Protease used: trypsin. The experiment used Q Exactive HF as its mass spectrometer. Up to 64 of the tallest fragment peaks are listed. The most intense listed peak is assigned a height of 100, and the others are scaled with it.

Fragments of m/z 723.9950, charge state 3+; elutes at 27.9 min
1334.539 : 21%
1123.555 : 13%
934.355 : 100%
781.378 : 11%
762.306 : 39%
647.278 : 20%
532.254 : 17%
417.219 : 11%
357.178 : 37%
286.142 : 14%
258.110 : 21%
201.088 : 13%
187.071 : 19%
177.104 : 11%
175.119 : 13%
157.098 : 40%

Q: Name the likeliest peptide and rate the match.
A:
1. VGEAVVSGHTDAIGDDDDNQR, 99%

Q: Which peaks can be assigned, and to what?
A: 157.098 is b2, 175.119 is y1, 187.071 is internal-GE, 201.088 is internal-EA, 258.110 is y4-NH3^2+, 286.142 is b3, 357.178 is b4, 417.219 is y3, 532.254 is y4, 647.278 is y5, 762.306 is y6, 934.355 is y8, 1123.555 is b12, 1334.539 is y12

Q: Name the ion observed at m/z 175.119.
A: m/z 175.119, ion y1, the last residue (R), charge 1+.

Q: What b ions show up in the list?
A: b2, b3, b4 and b12.

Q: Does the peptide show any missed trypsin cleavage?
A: Missed cleavages: none.